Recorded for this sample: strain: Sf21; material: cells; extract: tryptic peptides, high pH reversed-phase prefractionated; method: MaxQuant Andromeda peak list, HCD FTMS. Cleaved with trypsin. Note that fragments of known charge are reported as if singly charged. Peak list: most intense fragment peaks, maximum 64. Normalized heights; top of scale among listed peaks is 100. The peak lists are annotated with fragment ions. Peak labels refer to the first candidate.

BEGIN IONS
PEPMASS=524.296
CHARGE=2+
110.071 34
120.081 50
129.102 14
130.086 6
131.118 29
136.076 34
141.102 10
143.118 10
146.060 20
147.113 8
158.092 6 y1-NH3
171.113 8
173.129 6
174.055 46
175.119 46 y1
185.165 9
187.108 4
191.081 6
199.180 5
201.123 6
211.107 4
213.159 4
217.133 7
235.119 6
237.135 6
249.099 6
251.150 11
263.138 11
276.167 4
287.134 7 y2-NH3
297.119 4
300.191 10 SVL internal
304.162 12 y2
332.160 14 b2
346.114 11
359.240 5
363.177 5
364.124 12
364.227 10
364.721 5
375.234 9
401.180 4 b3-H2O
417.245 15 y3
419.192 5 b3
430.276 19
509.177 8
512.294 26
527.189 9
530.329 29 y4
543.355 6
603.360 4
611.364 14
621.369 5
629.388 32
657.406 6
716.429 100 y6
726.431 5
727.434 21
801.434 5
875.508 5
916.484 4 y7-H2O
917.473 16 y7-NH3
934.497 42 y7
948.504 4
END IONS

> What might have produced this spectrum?
IW[Dioxidation]SVLIER
P(correct): 0.90

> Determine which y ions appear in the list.
y1, y2, y3, y4, y6 and y7.